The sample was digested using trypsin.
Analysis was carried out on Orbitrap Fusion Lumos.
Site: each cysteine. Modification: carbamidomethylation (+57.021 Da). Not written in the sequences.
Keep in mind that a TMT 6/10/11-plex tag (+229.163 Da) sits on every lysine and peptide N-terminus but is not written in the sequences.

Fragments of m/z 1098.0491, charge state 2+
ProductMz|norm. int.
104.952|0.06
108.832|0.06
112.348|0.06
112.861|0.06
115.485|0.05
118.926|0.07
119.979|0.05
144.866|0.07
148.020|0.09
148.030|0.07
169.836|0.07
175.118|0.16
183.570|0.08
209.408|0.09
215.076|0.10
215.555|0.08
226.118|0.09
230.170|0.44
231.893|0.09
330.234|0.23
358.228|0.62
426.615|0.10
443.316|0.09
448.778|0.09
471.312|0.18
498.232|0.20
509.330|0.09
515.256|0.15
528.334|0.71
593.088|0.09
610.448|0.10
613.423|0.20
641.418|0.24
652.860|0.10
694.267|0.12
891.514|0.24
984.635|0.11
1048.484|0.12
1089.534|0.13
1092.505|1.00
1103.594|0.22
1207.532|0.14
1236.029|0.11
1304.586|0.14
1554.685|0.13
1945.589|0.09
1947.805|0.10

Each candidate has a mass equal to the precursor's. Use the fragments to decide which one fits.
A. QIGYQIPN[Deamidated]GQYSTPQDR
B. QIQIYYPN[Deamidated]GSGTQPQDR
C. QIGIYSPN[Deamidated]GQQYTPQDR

C = QIGIYSPN[Deamidated]GQQYTPQDR. Matched b and y ion counts: 5 for A, 4 for B and 12 for C.

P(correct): 0.99
Interpreted peaks: y1 (175.118), y4 (515.256), y9 (1092.505), y10 (1207.532), y11 (1304.586), y13 (1554.685), b1 (358.228), b2 (471.312), b3 (528.334), b4 (641.418), b6 (891.514), b8 (1103.594), y4-NH3 (498.232), a1 (330.234), a2 (443.316), a4 (613.423), prec-NH3²⁺ (1089.534), int. PQ (226.118), cleaved tag (230.170)